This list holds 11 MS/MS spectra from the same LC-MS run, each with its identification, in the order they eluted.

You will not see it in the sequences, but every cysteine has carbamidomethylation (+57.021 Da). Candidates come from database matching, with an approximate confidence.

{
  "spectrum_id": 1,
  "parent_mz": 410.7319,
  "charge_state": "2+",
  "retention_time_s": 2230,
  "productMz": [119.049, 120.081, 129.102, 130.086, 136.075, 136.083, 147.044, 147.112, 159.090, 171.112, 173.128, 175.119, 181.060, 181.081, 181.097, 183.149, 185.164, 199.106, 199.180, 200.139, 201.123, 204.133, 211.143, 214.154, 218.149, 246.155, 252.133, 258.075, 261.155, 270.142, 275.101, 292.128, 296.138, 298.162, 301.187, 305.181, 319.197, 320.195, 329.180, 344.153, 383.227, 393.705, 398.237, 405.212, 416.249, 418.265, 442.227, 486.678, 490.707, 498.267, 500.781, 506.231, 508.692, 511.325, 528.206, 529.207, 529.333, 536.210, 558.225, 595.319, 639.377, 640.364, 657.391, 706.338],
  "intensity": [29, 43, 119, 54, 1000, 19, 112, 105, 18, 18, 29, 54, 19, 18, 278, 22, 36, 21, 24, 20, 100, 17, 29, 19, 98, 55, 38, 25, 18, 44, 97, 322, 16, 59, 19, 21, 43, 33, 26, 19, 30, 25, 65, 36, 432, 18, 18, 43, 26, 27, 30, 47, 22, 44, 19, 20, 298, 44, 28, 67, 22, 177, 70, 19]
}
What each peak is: y1-H2O = 129.102; y1-NH3 = 130.086; imm. Y = 136.075; y1 = 147.112; internal PT-CO = 171.112; internal PT-H2O = 181.097; internal IP-CO = 183.149; internal PT = 199.106; y2-H2O = 200.139; y2-NH3 = 201.123; internal IP = 211.143; y2 = 218.149; internal PTA-H2O = 252.133; internal PTA = 270.142; b2-NH3 = 275.101; b2 = 292.128; y3-H2O = 301.187; y3 = 319.197; y6-H2O²⁺ = 320.195; internal IPTA = 383.227; y4-H2O = 398.237; b3 = 405.212; y4 = 416.249; y5-H2O = 511.325; y5 = 529.333; y6-H2O = 639.377; y6-NH3 = 640.364; y6 = 657.391
Leading candidate: YQIPTAK 0.99
Modifications: none
Elemental formula: C38H61N9O11
Precursor error: +0.2 ppm
Bonds covered: 6 of 6
Precursor neutral mass: 819.449 Da
Order not shown by the fragments: none

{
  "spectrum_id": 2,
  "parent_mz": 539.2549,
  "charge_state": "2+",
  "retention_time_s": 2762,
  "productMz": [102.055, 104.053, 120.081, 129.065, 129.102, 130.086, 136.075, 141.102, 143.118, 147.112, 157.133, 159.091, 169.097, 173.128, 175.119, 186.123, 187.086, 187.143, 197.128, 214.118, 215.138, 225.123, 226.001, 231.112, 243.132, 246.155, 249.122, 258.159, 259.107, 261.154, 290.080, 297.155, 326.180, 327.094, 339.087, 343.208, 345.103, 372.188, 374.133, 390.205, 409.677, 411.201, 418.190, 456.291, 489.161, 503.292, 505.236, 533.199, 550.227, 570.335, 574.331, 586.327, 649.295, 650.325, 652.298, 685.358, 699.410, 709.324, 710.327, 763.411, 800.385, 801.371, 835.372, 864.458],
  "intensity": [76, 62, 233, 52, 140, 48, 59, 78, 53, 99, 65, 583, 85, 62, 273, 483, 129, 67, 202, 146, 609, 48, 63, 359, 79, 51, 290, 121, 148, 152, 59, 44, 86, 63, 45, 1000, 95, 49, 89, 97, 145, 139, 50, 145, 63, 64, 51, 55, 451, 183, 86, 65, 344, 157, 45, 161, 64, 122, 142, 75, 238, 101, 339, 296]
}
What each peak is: a1 = 102.055; y1-H2O = 129.102; y1-NH3 = 130.086; y1 = 147.112; imm. W = 159.091; a2 = 215.138; b2-H2O = 225.123; b2 = 243.132; y2 = 261.154; y3-H2O = 372.188; y6-NH3²⁺ = 409.677; b3-H2O = 411.201; y6²⁺ = 418.190; y4-NH3 = 533.199; y4 = 550.227; y5 = 649.295; y6 = 835.372
Leading candidate: EIWVCENK 0.99
Modifications: only the fixed ones
Elemental formula: C47H72N12O15S
Precursor error: -0.8 ppm
Bonds covered: 5 of 7
Precursor neutral mass: 1076.495 Da
Order not shown by the fragments: E1-I2, C5-E6
Probable co-eluting peptide: NVTIM[+15.9949]LQSR [z=2] - y1 = 175.119; b2 = 214.118; y4 = 503.292; y5 = 650.325; y6 = 763.411; y7 = 864.458

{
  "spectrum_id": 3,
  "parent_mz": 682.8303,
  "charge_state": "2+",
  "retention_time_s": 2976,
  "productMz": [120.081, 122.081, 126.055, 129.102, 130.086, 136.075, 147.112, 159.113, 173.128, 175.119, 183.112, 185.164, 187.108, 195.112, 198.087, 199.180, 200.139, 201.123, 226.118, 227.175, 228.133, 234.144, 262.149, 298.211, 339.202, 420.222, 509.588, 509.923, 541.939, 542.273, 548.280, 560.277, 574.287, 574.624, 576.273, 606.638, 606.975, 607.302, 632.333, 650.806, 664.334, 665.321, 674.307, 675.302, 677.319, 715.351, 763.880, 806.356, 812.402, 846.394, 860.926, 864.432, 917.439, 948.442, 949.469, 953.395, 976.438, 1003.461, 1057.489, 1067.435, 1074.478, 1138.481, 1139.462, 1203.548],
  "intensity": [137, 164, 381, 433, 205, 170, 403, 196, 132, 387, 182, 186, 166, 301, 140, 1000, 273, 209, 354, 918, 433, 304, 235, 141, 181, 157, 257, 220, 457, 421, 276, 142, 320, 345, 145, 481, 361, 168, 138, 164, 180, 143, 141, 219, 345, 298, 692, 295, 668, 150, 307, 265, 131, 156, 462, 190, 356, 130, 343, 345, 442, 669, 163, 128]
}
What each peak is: y1-H2O = 129.102; y1-NH3 = 130.086; y1 = 147.112; a2 = 199.180; b2 = 227.175; y2 = 234.144; b3 = 298.211; y3 = 420.222; y5 = 548.280; parent-NH3²⁺ = 674.307; y6 = 677.319; y7 = 806.356; y8 = 953.395; y9 = 1067.435; y10-CH4SO = 1074.478; y10 = 1138.481
Leading candidate: ILANM[+15.9949]EEGAWSK 0.99
Modifications: oxidation on M5
Elemental formula: C59H93N15O20S
Precursor error: +1.4 ppm
Bonds covered: 9 of 11
Precursor neutral mass: 1363.646 Da
Order not shown by the fragments: G8-A9

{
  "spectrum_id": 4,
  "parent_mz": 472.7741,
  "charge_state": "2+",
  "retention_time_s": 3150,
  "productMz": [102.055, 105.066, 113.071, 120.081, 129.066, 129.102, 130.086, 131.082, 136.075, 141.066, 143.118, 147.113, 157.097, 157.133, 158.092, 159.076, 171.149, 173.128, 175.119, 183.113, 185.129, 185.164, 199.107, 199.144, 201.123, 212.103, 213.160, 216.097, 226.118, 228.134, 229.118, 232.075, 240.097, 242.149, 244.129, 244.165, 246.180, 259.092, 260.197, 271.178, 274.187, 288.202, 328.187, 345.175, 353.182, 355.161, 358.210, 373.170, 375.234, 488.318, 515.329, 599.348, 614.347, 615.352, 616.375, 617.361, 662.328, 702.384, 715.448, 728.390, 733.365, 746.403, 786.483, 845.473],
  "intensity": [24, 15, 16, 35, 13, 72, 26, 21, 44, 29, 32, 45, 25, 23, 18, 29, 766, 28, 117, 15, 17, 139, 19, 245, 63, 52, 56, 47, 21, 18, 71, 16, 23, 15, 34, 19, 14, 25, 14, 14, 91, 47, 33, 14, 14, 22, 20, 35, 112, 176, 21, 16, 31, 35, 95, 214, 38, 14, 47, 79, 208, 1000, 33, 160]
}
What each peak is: imm. E = 102.055; y1-NH3 = 158.092; a2 = 171.149; internal LS-CO = 173.128; y1 = 175.119; internal LS-H2O = 183.113; b2 = 199.144; internal LS = 201.123; internal VE = 229.118; internal EE = 259.092; y2-NH3 = 271.178; y2 = 288.202; b3 = 328.187; y3-NH3 = 358.210; y3 = 375.234; y4 = 488.318; y5-H2O = 599.348; y5 = 617.361; y6-H2O = 728.390; y6 = 746.403; y7 = 845.473
Leading candidate: VVEELSLR 0.99
Modifications: none
Elemental formula: C41H73N11O14
Precursor error: -0.2 ppm
Bonds covered: 7 of 7
Precursor neutral mass: 943.534 Da
Order not shown by the fragments: none

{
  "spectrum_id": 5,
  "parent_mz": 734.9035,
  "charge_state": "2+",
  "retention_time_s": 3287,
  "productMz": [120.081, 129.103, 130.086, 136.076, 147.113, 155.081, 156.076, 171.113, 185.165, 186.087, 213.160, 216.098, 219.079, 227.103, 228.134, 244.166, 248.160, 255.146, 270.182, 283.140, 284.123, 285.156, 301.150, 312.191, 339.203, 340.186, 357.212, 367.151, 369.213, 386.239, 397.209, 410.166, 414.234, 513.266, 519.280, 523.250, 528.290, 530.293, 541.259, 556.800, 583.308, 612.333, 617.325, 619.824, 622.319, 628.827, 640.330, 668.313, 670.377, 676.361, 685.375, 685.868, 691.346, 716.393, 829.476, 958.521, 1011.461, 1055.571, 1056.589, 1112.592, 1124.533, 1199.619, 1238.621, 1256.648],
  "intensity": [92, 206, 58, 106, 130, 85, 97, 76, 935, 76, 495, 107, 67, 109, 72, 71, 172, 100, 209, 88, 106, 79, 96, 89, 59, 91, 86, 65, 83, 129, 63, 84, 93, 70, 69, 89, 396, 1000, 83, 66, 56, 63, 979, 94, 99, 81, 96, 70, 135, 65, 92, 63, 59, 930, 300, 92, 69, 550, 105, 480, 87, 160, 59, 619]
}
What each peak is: y1-H2O = 129.103; y1-NH3 = 130.086; y1 = 147.113; internal GP = 155.081; internal LG = 171.113; a2 = 185.165; internal GQ = 186.087; b2 = 213.160; internal PE = 227.103; y2 = 248.160; b3 = 270.182; internal PGQ = 283.140; internal GPE = 284.123; b4-H2O = 339.203; internal PEI = 340.186; b4 = 357.212; a5 = 386.239; internal GPEI = 397.209; b5 = 414.234; y5-NH3 = 513.266; y10-H2O²⁺ = 519.280; y10²⁺ = 528.290; y5 = 530.293; y11²⁺ = 556.800; a7 = 612.333; y6 = 617.325; y13-H2O²⁺ = 619.824; b7-H2O = 622.319; y13²⁺ = 628.827; b7 = 640.330; y14-H2O²⁺ = 676.361; y14²⁺ = 685.375; y7 = 716.393; y8 = 829.476; y9 = 958.521; y10 = 1055.571; y11 = 1112.592; y12 = 1199.619; y13 = 1256.648
Leading candidate: VLGSGPEIVSPGQTK 0.99
Modifications: none
Elemental formula: C64H109N17O22
Precursor error: -0.6 ppm
Bonds covered: 12 of 14
Precursor neutral mass: 1467.792 Da
Order not shown by the fragments: P11-Q13

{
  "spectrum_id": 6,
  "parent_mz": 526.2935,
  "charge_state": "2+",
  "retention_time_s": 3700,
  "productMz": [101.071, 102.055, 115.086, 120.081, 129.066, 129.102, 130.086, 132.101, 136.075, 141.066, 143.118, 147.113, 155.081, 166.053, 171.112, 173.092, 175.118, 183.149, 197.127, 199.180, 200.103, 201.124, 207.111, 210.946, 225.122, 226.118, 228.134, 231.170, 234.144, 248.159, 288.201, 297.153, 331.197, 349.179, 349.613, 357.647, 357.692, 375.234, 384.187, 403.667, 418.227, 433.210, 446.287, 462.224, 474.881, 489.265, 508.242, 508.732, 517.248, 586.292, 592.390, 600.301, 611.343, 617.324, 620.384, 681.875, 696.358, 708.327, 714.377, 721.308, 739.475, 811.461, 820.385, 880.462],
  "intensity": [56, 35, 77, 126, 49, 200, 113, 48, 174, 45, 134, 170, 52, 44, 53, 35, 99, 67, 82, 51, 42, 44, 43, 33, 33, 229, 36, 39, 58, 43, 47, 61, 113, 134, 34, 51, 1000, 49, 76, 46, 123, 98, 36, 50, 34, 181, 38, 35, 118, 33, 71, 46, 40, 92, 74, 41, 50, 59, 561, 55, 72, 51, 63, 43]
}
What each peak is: imm. Q = 101.071; y1-H2O = 129.102; y1-NH3 = 130.086; y1 = 147.113; a2 = 197.127; internal QA = 200.103; b2-H2O = 207.111; b2 = 225.122; internal PQ = 226.118; y2 = 234.144; internal PQA = 297.153; y3 = 331.197; y7-NH3²⁺ = 349.179; y7²⁺ = 357.692; internal PQAS = 384.187; y4 = 418.227; y5 = 489.265; y6-NH3 = 600.301; y6 = 617.324; y7 = 714.377
Leading candidate: [-17.0265]-QILPQASPSK 0.99
Modifications: cyclisation to pyroglutamate on the N-terminus
Elemental formula: C47H78N12O15
Precursor error: +1.4 ppm
Bonds covered: 8 of 9
Precursor neutral mass: 1050.572 Da
Order not shown by the fragments: Q1-I2

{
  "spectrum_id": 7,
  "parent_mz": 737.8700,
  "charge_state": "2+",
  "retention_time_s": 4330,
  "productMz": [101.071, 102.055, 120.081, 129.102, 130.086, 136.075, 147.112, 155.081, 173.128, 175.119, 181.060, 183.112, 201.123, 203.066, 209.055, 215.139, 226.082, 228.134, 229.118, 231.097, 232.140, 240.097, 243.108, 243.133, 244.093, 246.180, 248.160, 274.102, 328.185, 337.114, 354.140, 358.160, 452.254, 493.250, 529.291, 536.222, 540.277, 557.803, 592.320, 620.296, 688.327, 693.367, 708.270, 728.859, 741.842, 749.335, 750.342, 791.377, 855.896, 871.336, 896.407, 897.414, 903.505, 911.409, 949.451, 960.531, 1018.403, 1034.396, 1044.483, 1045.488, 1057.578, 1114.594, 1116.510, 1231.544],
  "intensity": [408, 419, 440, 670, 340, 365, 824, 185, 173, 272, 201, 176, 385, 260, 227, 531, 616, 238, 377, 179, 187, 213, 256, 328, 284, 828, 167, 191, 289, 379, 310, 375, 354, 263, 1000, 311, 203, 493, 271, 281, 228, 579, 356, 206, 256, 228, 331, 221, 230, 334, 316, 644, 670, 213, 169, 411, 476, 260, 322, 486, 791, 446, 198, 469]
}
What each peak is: imm. F = 120.081; y1 = 175.119; b2 = 203.066; y2 = 232.140; b3 = 274.102; y8²⁺ = 452.254; y4 = 493.250; y10²⁺ = 529.291; y11²⁺ = 557.803; y5 = 592.320; y6 = 693.367; parent-H2O²⁺ = 728.859; y8 = 903.505; y9 = 960.531; y10 = 1057.578; y11 = 1114.594
Leading candidate: SDASGPGPITVNFGR 0.99
Modifications: none
Elemental formula: C63H99N19O22
Precursor error: +2.9 ppm
Bonds covered: 11 of 14
Precursor neutral mass: 1473.725 Da
Order not shown by the fragments: S1-D2, P8-I9, N12-F13

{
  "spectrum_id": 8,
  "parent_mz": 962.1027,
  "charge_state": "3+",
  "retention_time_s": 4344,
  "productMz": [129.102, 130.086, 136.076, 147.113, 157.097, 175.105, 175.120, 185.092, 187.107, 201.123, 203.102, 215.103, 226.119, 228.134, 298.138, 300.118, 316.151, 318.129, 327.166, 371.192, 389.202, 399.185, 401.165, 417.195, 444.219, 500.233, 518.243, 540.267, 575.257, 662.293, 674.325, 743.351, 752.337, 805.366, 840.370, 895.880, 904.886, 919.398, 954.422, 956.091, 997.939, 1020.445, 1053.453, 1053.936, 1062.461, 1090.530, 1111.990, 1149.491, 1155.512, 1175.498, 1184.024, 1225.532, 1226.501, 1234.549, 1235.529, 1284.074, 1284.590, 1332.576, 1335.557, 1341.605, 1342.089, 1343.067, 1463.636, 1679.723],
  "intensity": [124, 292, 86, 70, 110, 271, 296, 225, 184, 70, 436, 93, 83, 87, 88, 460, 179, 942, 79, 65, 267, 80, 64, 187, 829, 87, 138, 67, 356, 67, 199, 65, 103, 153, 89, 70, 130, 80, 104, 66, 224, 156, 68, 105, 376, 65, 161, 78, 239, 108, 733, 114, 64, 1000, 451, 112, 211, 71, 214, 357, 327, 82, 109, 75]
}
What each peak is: a2 = 175.105; y1 = 175.120; b2-H2O = 185.092; internal SV = 187.107; internal VT = 201.123; b2 = 203.102; internal DV = 215.103; internal TDV-H2O = 298.138; b3-H2O = 300.118; internal TDV = 316.151; b3 = 318.129; a4 = 389.202; b4-H2O = 399.185; b4 = 417.195; y4 = 444.219; b5-H2O = 500.233; b5 = 518.243; b6 = 575.257; b7 = 662.293; y6 = 674.325; b8-H2O = 743.351; y7 = 805.366; y15²⁺ = 840.370; y16-H2O²⁺ = 895.880; y16²⁺ = 904.886; y8 = 919.398; y17²⁺ = 954.422; parent-H2O³⁺ = 956.091; y18²⁺ = 997.939; y9 = 1020.445; y19-H2O²⁺ = 1053.453; y19-NH3²⁺ = 1053.936; y19²⁺ = 1062.461; y20²⁺ = 1111.990; y10 = 1149.491; b22²⁺ = 1155.512; y22-NH3²⁺ = 1175.498; y22²⁺ = 1184.024; y23-H2O²⁺ = 1225.532; y23²⁺ = 1234.549; y24²⁺ = 1284.074; y25-H2O²⁺ = 1332.576; y12 = 1335.557; y25²⁺ = 1341.605; y13 = 1463.636; y15 = 1679.723
Leading candidate: TTDVTGSVESVETDKGEETNMVMPGDR 0.99
Modifications: none
Elemental formula: C115H190N32O50S2
Precursor error: +3.9 ppm
Bonds covered: 21 of 26
Precursor neutral mass: 2883.286 Da
Order not shown by the fragments: T13-D14, G16-E17, P24-D26

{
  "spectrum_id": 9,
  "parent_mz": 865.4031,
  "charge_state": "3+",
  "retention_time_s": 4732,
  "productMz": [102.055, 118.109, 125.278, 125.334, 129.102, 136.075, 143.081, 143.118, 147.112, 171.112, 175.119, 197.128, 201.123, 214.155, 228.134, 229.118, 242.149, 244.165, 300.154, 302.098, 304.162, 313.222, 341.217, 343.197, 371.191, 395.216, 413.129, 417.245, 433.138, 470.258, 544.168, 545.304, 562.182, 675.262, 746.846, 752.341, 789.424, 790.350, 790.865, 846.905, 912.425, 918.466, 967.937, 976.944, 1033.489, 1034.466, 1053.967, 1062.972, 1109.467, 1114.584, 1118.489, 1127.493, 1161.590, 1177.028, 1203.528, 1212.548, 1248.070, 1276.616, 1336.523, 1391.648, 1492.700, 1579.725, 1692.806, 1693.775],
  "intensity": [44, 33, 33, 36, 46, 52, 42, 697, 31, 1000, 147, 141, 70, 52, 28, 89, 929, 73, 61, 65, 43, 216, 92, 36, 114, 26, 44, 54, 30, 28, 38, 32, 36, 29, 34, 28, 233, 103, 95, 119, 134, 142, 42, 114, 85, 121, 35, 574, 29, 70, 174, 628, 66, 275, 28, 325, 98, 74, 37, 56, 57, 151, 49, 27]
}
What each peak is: imm. E = 102.055; internal AA = 143.081; a2 = 143.118; b2 = 171.112; y1 = 175.119; internal LS = 201.123; a3 = 214.155; internal VE = 229.118; b3 = 242.149; internal AVE = 300.154; internal EGD = 302.098; y2 = 304.162; a4 = 313.222; b4 = 341.217; internal QLE = 371.191; y6²⁺ = 395.216; y3 = 417.245; internal GDEM = 433.138; b5 = 470.258; y4 = 545.304; y12²⁺ = 746.846; y6 = 789.424; y14²⁺ = 846.905; y15²⁺ = 912.425; y7 = 918.466; y16-H2O²⁺ = 967.937; y16²⁺ = 976.944; y8 = 1033.489; y17²⁺ = 1034.466; y18-H2O²⁺ = 1053.967; y18²⁺ = 1062.972; y19-H2O²⁺ = 1118.489; y19²⁺ = 1127.493; y9 = 1161.590; y20²⁺ = 1177.028; y21²⁺ = 1212.548; y22²⁺ = 1248.070; y10 = 1276.616; y11 = 1391.648; y12 = 1492.700; y13 = 1579.725; y14 = 1692.806
Leading candidate: VAAVEGDEMLSTDDKDEPFQLER 0.99
Modifications: none
Elemental formula: C109H172N28O43S
Precursor error: +0.8 ppm
Bonds covered: 21 of 22
Precursor neutral mass: 2593.187 Da
Order not shown by the fragments: P18-F19

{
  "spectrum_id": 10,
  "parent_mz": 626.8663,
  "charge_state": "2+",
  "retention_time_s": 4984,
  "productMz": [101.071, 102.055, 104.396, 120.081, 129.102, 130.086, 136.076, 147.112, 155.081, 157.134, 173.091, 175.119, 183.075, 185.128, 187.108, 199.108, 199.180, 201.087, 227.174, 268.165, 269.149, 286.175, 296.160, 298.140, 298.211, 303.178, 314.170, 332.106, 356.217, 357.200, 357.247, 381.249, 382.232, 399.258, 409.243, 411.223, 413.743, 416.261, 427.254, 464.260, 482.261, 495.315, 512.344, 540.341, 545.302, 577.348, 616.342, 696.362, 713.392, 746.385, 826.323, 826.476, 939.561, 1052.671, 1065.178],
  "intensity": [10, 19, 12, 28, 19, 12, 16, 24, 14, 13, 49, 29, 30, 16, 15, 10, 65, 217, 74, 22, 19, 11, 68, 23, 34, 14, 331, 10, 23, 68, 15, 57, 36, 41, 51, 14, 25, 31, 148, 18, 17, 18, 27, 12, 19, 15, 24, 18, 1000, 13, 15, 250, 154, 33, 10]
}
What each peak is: a1 = 102.055; internal AL-CO = 157.134; a2 = 173.091; y1 = 175.119; b2-H2O = 183.075; internal AL = 185.128; internal LL-CO = 199.180; b2 = 201.087; internal LL = 227.174; a3 = 286.175; b3-H2O = 296.160; internal PAE = 298.140; internal ALL = 298.211; y3 = 303.178; b3 = 314.170; y7²⁺ = 357.200; a4 = 399.258; b4-H2O = 409.243; internal LPAE = 411.223; y8²⁺ = 413.743; y4 = 416.261; b4 = 427.254; internal PAELA = 482.261; a5 = 512.344; b5 = 540.341; y5 = 545.302; y6 = 616.342; y7-NH3 = 696.362; y7 = 713.392; y8 = 826.476; y9 = 939.561
Leading candidate: EALLLPAELAGR 0.99
Modifications: none
Elemental formula: C56H97N15O17
Precursor error: -0.5 ppm
Bonds covered: 9 of 11
Precursor neutral mass: 1251.718 Da
Order not shown by the fragments: E1-A2, A10-G11

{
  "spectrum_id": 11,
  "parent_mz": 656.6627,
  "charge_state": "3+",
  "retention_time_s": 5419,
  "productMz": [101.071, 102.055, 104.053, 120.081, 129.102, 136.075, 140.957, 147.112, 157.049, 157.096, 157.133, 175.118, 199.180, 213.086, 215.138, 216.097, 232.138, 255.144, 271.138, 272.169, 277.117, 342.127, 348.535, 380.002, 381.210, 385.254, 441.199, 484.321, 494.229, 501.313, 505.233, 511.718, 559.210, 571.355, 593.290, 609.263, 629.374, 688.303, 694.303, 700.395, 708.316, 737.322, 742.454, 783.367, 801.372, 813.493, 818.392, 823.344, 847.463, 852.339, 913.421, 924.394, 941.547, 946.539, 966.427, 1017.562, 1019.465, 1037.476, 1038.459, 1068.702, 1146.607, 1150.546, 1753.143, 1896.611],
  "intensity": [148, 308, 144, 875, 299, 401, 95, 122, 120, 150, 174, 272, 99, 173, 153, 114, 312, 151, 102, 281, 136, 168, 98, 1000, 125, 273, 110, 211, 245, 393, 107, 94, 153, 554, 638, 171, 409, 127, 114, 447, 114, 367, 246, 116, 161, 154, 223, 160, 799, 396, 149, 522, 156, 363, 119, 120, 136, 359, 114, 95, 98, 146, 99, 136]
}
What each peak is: imm. Q = 101.071; a1 = 102.055; imm. F = 120.081; imm. Y = 136.075; y1 = 175.118; y2-NH3 = 255.144; y2 = 272.169; y3 = 385.254; y4 = 484.321; y5 = 571.355; b7 = 694.303; y6 = 700.395; y7 = 847.463; y8 = 946.539; y9 = 1017.562; y10 = 1146.607
Leading candidate: EGYSSAVQEAVFESVLPR 0.99
Modifications: none
Elemental formula: C87H134N22O30
Precursor error: +1.3 ppm
Bonds covered: 11 of 17
Precursor neutral mass: 1966.966 Da
Order not shown by the fragments: E1-V7

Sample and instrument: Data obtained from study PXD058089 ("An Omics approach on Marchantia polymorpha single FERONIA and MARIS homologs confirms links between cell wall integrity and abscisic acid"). Organism of origin: Marchantia polymorpha. Conditions of this sample: run type: fraction series; material: thallus with rhizoids; pooled conditions: Tak-1, Tak-2, Mpfer-1, Mpmri-1; extract: strong cation exchange fractionation; fraction: SCX fraction 5. Enzyme used for proteolysis: trypsin. How were the spectra acquired? On Q Exactive Plus, using HCD.